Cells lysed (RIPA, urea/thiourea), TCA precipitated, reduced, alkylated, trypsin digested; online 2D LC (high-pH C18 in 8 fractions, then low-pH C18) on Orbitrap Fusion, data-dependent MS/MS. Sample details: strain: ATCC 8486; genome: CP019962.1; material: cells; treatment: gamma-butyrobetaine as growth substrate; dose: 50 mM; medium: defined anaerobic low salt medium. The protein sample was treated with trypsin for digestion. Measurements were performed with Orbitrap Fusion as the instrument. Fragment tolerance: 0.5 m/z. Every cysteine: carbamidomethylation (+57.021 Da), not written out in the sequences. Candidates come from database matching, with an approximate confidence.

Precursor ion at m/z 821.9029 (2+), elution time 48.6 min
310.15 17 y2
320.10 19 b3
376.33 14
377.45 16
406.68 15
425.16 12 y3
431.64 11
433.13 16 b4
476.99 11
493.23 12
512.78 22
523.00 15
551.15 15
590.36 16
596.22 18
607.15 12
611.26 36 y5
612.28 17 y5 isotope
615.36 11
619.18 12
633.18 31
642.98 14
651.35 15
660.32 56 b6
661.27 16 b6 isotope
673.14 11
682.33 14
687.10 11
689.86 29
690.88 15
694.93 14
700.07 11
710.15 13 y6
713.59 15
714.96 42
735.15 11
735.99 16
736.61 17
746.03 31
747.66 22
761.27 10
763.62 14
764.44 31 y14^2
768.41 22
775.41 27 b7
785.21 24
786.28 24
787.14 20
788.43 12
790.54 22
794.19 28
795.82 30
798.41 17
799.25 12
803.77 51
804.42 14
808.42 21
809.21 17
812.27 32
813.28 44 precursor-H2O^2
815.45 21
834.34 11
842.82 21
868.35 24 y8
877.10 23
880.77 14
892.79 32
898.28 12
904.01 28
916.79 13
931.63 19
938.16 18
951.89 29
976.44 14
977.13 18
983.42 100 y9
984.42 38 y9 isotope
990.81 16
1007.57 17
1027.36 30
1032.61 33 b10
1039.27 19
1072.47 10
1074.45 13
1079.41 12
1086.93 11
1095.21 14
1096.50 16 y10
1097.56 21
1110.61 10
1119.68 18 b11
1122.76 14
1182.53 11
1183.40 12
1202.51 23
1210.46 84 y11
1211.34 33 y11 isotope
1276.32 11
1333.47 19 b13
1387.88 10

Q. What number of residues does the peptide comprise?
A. Peptide length = 15 residues.

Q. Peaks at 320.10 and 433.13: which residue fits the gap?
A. Observed difference: 113.03. Matching residue: leucine or isoleucine (L/I). Residue mass: 113.08.

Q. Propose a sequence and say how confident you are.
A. DFGINIDGTVSVDYK
Assignment confidence: 0.99

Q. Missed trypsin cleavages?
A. It has none.

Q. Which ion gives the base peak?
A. What appears at m/z 983.42 is y9, namely the last 9 residues (DGTVSVDYK), charge 1+.

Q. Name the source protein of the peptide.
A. Dihydrolipoyl dehydrogenase (lpdA, A0AAC9QSL9), residues 64 to 78.